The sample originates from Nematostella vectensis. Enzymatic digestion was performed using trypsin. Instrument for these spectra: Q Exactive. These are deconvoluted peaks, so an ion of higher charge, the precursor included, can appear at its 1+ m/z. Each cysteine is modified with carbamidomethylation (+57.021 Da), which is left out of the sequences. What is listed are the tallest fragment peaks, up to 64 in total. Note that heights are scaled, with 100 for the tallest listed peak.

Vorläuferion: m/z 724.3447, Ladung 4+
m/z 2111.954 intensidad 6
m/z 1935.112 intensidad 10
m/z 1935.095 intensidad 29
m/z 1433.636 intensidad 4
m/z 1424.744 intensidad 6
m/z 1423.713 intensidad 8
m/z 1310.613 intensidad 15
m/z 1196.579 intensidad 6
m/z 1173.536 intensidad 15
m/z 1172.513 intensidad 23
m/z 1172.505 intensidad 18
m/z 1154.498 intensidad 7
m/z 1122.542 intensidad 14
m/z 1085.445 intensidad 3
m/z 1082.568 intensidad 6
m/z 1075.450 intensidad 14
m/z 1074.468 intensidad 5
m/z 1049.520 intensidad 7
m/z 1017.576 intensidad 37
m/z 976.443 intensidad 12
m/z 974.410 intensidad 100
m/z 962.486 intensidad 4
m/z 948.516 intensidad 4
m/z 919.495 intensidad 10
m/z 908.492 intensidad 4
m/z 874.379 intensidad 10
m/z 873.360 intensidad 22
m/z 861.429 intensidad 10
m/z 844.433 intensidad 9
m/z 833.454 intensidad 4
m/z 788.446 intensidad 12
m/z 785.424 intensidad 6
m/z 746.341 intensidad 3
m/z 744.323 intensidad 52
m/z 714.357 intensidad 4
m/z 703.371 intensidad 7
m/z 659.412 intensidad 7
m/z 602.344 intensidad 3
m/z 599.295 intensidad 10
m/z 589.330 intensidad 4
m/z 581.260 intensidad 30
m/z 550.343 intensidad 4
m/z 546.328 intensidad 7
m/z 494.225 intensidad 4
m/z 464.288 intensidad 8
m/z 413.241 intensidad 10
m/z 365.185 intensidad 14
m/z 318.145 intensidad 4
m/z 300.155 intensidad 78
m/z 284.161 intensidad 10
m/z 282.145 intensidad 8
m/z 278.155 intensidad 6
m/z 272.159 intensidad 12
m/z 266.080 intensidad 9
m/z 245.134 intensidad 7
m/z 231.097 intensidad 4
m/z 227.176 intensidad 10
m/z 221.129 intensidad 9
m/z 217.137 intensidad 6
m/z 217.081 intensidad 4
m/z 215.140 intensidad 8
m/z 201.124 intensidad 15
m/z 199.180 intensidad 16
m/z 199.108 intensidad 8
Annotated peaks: y2 +MK (278.16), y3 +S (365.19), y4 +E (494.23), y5 +S (581.26), y6 +Y (744.32), y7 +E (873.36), y8 +T (974.41), y9 +T (1075.45), y10 +P (1172.51), y12 +FN (1433.64), b3 +DAI (300.16), b4 +L (413.24), y10-H2O (1154.50), b3-H2O (282.15), a3 (272.16), int(PT) (199.11), int(IL-CO) (199.18), int(LS) (201.12), int(SE) (217.08), int(IL) (227.18), int(TE) (231.10)
Suggested sequence: DAILSTFGTAFHSIFNPTTEYSESMK
ID confidence: 90%
Explained intensity: 54%
Backbone bonds with an ion: 12 of 25
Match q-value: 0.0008
From protein: NAD(P)-binding domain-containing protein (NEMVEDRAFT_v1g217783, A7SUR8)
Species: Nematostella vectensis
Measured neutral mass: 2893.350 Da